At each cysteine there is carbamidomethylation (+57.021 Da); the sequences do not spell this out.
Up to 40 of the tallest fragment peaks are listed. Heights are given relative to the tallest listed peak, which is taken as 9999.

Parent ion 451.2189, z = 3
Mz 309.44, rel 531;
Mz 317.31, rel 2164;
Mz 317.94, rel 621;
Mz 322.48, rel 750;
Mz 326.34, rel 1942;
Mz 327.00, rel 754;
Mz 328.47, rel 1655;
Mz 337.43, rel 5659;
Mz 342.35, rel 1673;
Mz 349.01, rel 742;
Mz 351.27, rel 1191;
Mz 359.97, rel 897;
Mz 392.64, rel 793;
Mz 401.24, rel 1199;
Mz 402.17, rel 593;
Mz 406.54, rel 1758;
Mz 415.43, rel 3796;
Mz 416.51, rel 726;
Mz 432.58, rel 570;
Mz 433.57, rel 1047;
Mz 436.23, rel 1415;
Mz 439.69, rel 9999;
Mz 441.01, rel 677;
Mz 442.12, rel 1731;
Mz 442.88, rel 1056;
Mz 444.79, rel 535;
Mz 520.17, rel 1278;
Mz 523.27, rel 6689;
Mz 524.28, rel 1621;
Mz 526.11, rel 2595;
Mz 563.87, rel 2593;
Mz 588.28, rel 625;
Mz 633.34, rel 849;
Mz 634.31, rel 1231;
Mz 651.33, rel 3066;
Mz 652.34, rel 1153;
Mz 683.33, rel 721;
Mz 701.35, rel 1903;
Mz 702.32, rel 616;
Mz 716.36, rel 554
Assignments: 436.23 -> y3 +NFR, 523.27 -> y4 +S, 651.33 -> y5 +Q, 326.34 -> y5++, 588.28 -> b5, 701.35 -> b6 +I, 351.27 -> b6++, 415.43 -> b7++ +Q, 683.33 -> b6-H2O, 342.35 -> b6-H2O++, 524.28 -> y4 13C, 652.34 -> y5 13C, 702.32 -> b6 13C
Proposed sequence: FTHDSIQSNFR
Confidence: 0.99
Also possible: -
PTMs: none | Elemental formula: C59H86N18O19 | Precursor error: +2.4 ppm | Bonds covered: 4 of 10 | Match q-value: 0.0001 | Stretches of unproven order: F1-S5, N9-R11

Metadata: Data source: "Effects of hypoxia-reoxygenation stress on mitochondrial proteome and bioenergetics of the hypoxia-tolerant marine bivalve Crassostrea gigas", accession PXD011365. In terms of species, the sample is from Magallana gigas. Sample details: material: gill mitochondria; extract: phosphoprotein-enriched mitochondrial proteins. Protein digestion was performed with trypsin. Low-resolution MS/MS; allow 0.5 m/z on fragment masses.